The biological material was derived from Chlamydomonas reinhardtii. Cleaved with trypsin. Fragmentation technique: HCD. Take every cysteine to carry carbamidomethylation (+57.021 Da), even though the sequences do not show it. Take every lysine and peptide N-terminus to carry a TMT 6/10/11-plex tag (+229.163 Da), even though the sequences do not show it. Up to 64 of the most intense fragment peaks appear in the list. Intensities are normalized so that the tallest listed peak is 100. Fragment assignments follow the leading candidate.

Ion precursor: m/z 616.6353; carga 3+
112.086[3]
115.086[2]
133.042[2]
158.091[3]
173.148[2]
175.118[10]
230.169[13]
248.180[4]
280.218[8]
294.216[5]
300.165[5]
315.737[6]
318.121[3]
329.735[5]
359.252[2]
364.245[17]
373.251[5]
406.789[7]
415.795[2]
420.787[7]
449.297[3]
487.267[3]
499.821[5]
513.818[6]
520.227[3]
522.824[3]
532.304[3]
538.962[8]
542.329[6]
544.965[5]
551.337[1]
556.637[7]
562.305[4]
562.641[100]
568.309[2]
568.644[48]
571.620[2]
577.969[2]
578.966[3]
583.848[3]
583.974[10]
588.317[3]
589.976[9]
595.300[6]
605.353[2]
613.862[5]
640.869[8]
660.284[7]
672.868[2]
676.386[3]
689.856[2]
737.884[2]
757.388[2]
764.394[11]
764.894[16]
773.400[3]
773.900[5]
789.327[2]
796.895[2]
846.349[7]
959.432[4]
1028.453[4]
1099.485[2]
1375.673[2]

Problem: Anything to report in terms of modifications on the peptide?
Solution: Yes, this peptide carries phosphorylation on S3 and oxidation on M8.

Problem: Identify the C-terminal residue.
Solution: Residue: arginine (R).

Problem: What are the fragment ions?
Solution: 175.118 -> y1; 520.227 -> y4; 294.216 -> b1 2+; 329.735 -> b2 2+; 158.091 -> y1-NH3; 318.121 -> y2-NH3; 660.284 -> y6-CH4SO; 789.327 -> y7-CH4SO; 846.349 -> y8-CH4SO; 959.432 -> y9-CH4SO; 364.245 -> b3-H3PO4 2+; 420.787 -> b4-H3PO4 2+; 449.297 -> b5-H3PO4 2+; 513.818 -> b6-H3PO4 2+; 542.329 -> b7-H3PO4 2+; 672.868 -> b9-H3PO4 2+; 583.974 -> precursor-H3PO4 3+; 595.300 -> precursor-CH4SO 3+; 112.086 -> imm(R-NH3); 133.042 -> imm(C(cam)); 230.169 -> cleaved tag

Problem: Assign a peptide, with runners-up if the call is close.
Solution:
1) KAS[+79.9663]LGEGM[+15.9949]NACR	0.99

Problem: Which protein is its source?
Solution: Uncharacterized protein (CHLRE_04g215250v5, A0A2K3DTS5), residues 1852 to 1863.